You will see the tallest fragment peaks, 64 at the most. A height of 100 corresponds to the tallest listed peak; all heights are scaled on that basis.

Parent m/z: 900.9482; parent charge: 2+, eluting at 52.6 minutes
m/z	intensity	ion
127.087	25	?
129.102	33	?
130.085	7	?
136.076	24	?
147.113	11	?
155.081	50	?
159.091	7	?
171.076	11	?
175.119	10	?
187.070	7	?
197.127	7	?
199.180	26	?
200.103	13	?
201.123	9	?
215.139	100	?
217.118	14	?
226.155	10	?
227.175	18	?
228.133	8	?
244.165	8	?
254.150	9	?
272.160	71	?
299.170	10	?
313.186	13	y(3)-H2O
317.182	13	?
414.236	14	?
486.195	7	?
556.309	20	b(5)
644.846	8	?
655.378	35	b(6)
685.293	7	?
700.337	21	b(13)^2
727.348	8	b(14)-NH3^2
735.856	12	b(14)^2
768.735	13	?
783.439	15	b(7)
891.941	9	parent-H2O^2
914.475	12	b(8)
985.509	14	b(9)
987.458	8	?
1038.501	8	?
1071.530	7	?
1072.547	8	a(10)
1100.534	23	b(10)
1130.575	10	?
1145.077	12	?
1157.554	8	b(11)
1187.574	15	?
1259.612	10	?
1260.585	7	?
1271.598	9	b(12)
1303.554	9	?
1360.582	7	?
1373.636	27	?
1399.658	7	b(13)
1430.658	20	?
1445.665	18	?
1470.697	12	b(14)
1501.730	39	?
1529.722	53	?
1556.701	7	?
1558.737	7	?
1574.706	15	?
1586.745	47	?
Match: KENALVQMADGNQAQLA (confidence 99%)
Modified residues: none; Molecular formula: C74H125N23O27S; Calculated mass: 1799.8836 Da; Mass error: -1.0 ppm; Share of listed intensity explained: 20%; Bonds covered: 10 of 16; Taxon: Homo sapiens; Cleavage: one end was not made by the enzyme; Order not fixed by the main ion series: K1-L5, Q15-A17

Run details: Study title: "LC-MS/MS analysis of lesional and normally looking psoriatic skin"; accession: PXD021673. The sample was prepared from Homo sapiens. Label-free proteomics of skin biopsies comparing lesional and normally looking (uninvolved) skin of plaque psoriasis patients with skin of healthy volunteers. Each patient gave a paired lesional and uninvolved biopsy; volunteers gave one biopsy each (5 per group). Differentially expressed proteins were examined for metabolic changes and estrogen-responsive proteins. The sample: material: healthy skin; clinical group: healthy volunteer. The proteins were cleaved with trypsin. Spectra from Q Exactive, fragmentation method HCD.